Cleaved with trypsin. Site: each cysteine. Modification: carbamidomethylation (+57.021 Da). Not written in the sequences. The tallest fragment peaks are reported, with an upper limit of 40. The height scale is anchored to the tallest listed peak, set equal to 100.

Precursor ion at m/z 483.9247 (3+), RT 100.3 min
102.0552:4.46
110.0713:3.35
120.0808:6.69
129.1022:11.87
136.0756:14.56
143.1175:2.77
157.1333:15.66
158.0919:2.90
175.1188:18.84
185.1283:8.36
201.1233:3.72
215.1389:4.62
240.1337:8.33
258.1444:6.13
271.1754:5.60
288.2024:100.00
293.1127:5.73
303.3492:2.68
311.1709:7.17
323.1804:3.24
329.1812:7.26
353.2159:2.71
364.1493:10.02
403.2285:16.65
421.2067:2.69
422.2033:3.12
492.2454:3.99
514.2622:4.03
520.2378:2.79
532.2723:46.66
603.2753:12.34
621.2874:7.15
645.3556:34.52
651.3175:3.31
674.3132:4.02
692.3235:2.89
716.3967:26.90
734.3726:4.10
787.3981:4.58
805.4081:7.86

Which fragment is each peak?
y2 (288.2024), y4 (532.2723), y5 (645.3556), y6 (716.3967), y1 (175.1188), y3 (403.2285), int. AL-CO (157.1333), imm. Y (136.0756), b5-H2O (603.2753), int. YEA (364.1493), int. AL (185.1283), b2-H2O (240.1337), b7 (805.4081), b5 (621.2874), b2 (258.1444), int. YE (293.1127), y2-NH3 (271.1754), b7-H2O (787.3981), a1 (102.0552), b6 (734.3726), y4-H2O (514.2622), int. KYEA (492.2454), y5^2+ (323.1804), y1-NH3 (158.0919), b3 (421.2067)

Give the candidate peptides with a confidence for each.
#1 EKYEALAIEDIR 0.99

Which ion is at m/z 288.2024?
At m/z 288.2024 the ion is y2, which denotes the last 2 residues (IR), charge 1+.

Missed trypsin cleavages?
Missed sites: 1, after K2.